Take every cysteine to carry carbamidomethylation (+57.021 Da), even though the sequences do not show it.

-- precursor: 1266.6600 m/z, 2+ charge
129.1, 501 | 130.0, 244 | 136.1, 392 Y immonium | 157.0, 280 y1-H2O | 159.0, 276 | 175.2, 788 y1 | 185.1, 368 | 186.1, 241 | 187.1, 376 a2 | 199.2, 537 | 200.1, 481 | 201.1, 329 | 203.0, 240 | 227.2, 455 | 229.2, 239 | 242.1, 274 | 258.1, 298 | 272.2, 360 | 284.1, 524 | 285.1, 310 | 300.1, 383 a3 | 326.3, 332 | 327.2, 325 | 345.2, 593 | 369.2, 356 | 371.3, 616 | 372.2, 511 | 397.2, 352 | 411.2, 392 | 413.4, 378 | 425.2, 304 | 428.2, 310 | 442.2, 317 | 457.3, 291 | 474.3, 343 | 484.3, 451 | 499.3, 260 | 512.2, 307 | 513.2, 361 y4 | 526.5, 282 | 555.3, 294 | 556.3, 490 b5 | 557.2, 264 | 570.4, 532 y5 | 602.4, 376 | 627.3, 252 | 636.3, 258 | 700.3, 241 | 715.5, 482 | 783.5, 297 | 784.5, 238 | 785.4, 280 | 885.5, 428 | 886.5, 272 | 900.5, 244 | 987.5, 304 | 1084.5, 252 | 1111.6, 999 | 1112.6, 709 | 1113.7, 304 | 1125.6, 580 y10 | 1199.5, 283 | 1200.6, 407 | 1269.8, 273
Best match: ITLLDTCYLTGGVGQELQGPQLR
Conf.: toss-up, 60%
Measured neutral mass: 2531.305 Da

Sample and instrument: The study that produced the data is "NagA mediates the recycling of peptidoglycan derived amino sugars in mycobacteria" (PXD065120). The sample derives from Mycolicibacterium smegmatis. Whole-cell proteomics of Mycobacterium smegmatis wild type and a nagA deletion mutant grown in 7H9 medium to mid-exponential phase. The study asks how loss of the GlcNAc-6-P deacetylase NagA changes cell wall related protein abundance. The sample: material: whole cells; medium: Middlebrook 7H9; time: mid-exponential phase (OD600 0.8); genotype: wild type. The digesting enzyme was trypsin. What were the spectra measured on? Orbitrap Fusion. Expect fragment mass errors of up to 0.5 m/z.